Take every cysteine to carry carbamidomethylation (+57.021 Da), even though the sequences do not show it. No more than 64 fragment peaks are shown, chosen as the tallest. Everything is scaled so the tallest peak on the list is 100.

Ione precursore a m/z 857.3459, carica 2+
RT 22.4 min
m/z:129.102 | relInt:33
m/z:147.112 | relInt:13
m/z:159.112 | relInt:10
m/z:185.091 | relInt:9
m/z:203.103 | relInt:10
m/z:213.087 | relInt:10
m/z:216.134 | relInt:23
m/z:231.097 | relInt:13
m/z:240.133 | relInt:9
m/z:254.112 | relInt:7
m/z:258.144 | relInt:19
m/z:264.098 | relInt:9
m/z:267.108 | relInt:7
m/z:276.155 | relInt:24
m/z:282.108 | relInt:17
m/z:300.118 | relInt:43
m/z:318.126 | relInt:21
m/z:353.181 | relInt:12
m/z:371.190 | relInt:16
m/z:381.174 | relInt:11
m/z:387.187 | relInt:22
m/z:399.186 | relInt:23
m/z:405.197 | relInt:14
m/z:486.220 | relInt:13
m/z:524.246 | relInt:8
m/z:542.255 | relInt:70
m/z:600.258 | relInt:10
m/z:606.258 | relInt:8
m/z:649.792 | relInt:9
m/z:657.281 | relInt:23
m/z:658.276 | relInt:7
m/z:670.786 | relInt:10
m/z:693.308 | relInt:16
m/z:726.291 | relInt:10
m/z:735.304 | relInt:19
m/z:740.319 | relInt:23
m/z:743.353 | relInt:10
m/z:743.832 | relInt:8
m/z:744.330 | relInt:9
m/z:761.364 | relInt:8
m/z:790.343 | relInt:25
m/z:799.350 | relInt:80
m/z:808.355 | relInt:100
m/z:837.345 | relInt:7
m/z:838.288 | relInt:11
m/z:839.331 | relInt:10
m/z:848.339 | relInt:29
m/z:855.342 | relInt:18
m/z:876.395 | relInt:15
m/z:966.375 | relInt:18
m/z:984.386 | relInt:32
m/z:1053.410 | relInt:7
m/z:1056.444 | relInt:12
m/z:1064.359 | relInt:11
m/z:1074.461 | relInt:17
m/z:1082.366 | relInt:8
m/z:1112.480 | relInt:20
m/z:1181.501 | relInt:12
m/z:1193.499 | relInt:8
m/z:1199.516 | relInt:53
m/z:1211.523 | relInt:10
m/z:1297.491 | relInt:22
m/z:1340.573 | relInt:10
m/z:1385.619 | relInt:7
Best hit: ETSVSKEDT[Phospho]DHEEK
How sure: near certain, 99%
Mods: phosphorylation on T9; Formula: C65H105N18O34P; Monoisotopic mass: 1712.6778 Da; Error: -0.3 ppm; Intensity explained: 74%; Protein: PC4 and SFRS1-interacting protein (PSIP1, F6W6Z6); Precursor neutral mass: 1712.677 Da
Ion assignments:
m/z:129.102 | relInt:33 | annotation:y1-H2O
m/z:147.112 | relInt:13 | annotation:y1
m/z:159.112 | relInt:10 | annotation:unknown
m/z:185.091 | relInt:9 | annotation:unknown
m/z:203.103 | relInt:10 | annotation:a2
m/z:213.087 | relInt:10 | annotation:b2-H2O
m/z:216.134 | relInt:23 | annotation:int(SK)
m/z:231.097 | relInt:13 | annotation:b2
m/z:240.133 | relInt:9 | annotation:unknown
m/z:254.112 | relInt:7 | annotation:unknown
m/z:258.144 | relInt:19 | annotation:y2-H2O
m/z:264.098 | relInt:9 | annotation:unknown
m/z:267.108 | relInt:7 | annotation:int(HE)
m/z:276.155 | relInt:24 | annotation:y2
m/z:282.108 | relInt:17 | annotation:unknown
m/z:300.118 | relInt:43 | annotation:b3-H2O
m/z:318.126 | relInt:21 | annotation:b3
m/z:353.181 | relInt:12 | annotation:unknown
m/z:371.190 | relInt:16 | annotation:unknown
m/z:381.174 | relInt:11 | annotation:unknown
m/z:387.187 | relInt:22 | annotation:y3-H2O
m/z:399.186 | relInt:23 | annotation:b4-H2O
m/z:405.197 | relInt:14 | annotation:y3
m/z:486.220 | relInt:13 | annotation:b5-H2O
m/z:524.246 | relInt:8 | annotation:y4-H2O
m/z:542.255 | relInt:70 | annotation:y4
m/z:600.258 | relInt:10 | annotation:y10-H3PO4++
m/z:606.258 | relInt:8 | annotation:b11-H3PO4++
m/z:649.792 | relInt:9 | annotation:y11-H3PO4++
m/z:657.281 | relInt:23 | annotation:y5
m/z:658.276 | relInt:7 | annotation:unknown
m/z:670.786 | relInt:10 | annotation:b12-H3PO4++
m/z:693.308 | relInt:16 | annotation:y12-H3PO4++
m/z:726.291 | relInt:10 | annotation:unknown
m/z:735.304 | relInt:19 | annotation:b13-H3PO4++
m/z:740.319 | relInt:23 | annotation:y6-H3PO4
m/z:743.353 | relInt:10 | annotation:b7-H2O
m/z:743.832 | relInt:8 | annotation:y13-H3PO4++
m/z:744.330 | relInt:9 | annotation:y13-H3PO4++ 13C
m/z:761.364 | relInt:8 | annotation:b7
m/z:790.343 | relInt:25 | annotation:unknown
m/z:799.350 | relInt:80 | annotation:unknown
m/z:808.355 | relInt:100 | annotation:prec-H3PO4++
m/z:837.345 | relInt:7 | annotation:unknown
m/z:838.288 | relInt:11 | annotation:y6
m/z:839.331 | relInt:10 | annotation:unknown
m/z:848.339 | relInt:29 | annotation:prec-H2O++
m/z:855.342 | relInt:18 | annotation:y7-H3PO4
m/z:876.395 | relInt:15 | annotation:b8
m/z:966.375 | relInt:18 | annotation:unknown
m/z:984.386 | relInt:32 | annotation:y8-H3PO4
m/z:1053.410 | relInt:7 | annotation:unknown
m/z:1056.444 | relInt:12 | annotation:unknown
m/z:1064.359 | relInt:11 | annotation:y8-H2O
m/z:1074.461 | relInt:17 | annotation:b10-H3PO4
m/z:1082.366 | relInt:8 | annotation:y8
m/z:1112.480 | relInt:20 | annotation:y9-H3PO4
m/z:1181.501 | relInt:12 | annotation:unknown
m/z:1193.499 | relInt:8 | annotation:unknown
m/z:1199.516 | relInt:53 | annotation:y10-H3PO4
m/z:1211.523 | relInt:10 | annotation:b11-H3PO4
m/z:1297.491 | relInt:22 | annotation:y10
m/z:1340.573 | relInt:10 | annotation:unknown
m/z:1385.619 | relInt:7 | annotation:y12-H3PO4

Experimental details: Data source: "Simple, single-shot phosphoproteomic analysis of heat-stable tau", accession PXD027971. Organisms in this study: Macaca mulatta and Rattus norvegicus. Recorded for this sample: material: dorsolateral prefrontal cortex; time: 25.3 years of age; age group: aged; extract: heat-stable fraction, TiO2 phosphopeptide enrichment. The digestion used trypsin. The mass spectrometer was Q Exactive.